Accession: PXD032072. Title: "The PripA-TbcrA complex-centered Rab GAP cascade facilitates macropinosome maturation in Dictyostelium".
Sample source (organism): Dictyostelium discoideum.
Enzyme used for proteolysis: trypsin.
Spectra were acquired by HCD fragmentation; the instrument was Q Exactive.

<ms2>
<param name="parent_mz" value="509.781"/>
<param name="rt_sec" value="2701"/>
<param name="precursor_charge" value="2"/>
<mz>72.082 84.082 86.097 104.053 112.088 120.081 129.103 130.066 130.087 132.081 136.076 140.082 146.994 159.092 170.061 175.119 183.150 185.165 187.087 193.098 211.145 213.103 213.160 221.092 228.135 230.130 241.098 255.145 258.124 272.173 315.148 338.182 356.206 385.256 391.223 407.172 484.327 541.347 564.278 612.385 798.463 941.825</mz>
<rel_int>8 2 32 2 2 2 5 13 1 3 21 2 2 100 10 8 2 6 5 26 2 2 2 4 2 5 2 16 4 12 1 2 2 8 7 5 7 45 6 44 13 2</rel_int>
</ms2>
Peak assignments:
| m/z | ion |
|---|---|
| 72.08 | imm(V) |
| 86.10 | imm(L/I) |
| 112.09 | imm(R-NH3) |
| 136.08 | imm(Y) |
| 159.09 | imm(W) |
| 175.12 | y(1)+ |
| 183.15 | internal IP-CO |
| 185.17 | internal VI-CO |
| 193.10 | a(2)+ |
| 211.15 | internal IP |
| 213.16 | internal VI |
| 221.09 | b(2)+ |
| 228.14 | internal AGV |
| 230.13 | internal WA-CO |
| 255.15 | y(2)-NH3+ |
| 258.12 | internal WA |
| 272.17 | y(2)+ |
| 315.15 | internal WAG |
| 385.26 | y(3)+ |
| 391.22 | y(7)-NH3++ |
| 407.17 | b(3)+ |
| 484.33 | y(4)+ |
| 541.35 | y(5)+ |
| 612.39 | y(6)+ |
| 798.46 | y(7)+ |
Top candidate: GYWAGVIPR
Estimated probability: 0.99
Other contenders: none
Mods: none
Monoisotopic mass: 1017.5396 Da
Explained intensity: 86%
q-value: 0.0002
Source protein: Mitochondrial substrate carrier family protein Z (mcfZ, Q54B67)
Location: 264-272
Taxon: Dictyostelium discoideum
Precursor neutral mass: 1017.547 Da
Order not fixed by the main ion series: G1-Y2